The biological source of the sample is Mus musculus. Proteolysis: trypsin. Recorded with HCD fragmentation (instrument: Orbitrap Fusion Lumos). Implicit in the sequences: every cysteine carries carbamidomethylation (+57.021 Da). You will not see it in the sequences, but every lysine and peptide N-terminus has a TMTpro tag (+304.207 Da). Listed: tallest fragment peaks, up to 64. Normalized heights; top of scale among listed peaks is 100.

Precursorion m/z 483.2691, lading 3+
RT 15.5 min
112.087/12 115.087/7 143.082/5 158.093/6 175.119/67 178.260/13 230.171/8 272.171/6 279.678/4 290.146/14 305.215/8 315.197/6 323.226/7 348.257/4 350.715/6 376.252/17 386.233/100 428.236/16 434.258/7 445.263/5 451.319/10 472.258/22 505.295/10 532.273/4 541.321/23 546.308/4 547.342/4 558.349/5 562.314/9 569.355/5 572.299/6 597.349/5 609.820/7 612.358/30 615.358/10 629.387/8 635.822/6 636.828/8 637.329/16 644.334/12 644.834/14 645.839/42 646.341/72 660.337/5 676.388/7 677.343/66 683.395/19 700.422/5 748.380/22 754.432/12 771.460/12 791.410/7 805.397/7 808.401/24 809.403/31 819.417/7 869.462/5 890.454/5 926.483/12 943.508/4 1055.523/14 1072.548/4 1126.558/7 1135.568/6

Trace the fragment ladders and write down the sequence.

Converting the precursor at m/z 483.2691 (3+) to neutral mass gives 1446.785 Da.

The y series goes from the C-terminus, and its starting value is water plus a proton (19.018):
y1 175.119: +156.101 = R
y3 445.263: +270.144 = possibly N + R
y4 558.349: +113.086 = L/I
y5 629.387: +71.038 = A
y6 700.422: +71.035 = A
y7 771.460: +71.038 = A
y9 943.508: +172.048 = possibly D + G
y10 1072.548: +129.040 = E
From: last y ion; to: whole peptide (MH+); difference: 375.24 = A with the terminal +304.21

Reading the b ions from the N-terminus, with a proton (1.007) as the start:
b1 376.252: +375.245 = A with the terminal +304.21
b2 505.295: +129.043 = E
b3 562.314: +57.019 = G
b4 677.343: +115.029 = D
b5 748.380: +71.037 = A
b6 819.417: +71.037 = A
b7 890.454: +71.037 = A

Reading, N- to C-terminus: AEGDAAAL<gap 270.144>R (unresolved stretches are given as masses). L = Leu or Ile.

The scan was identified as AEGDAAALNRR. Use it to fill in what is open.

NR accounts for the 270.144 gap (calc. 270.144).
Whole peptide: calculated 1446.786 Da, measured 1446.785.

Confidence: 0.99
Annotation: 386.23 y7^2+, 175.12 y1, 677.34 b4, 612.36 y5-NH3, 541.32 y4-NH3, 472.26 y9^2+, 748.38 b5, 683.40 y6-NH3, 376.25 b1, 428.24 y3-NH3, 1055.52 y10-NH3, 926.48 y9-NH3, 754.43 y7-NH3, 771.46 y7, 112.09 immonium R-NH3, 505.30 b2, 562.31 b3, 305.22 intact tag, 629.39 y5, 819.42 b6, 115.09 internal AA-CO, 315.20 y5^2+, 158.09 y1-NH3, 350.72 y6^2+, 143.08 internal AA, 890.45 b7, 700.42 y6, 869.46 y8-NH3, 558.35 y4, 445.26 y3, 348.26 a1, 1072.55 y10, 279.68 y4^2+, 943.51 y9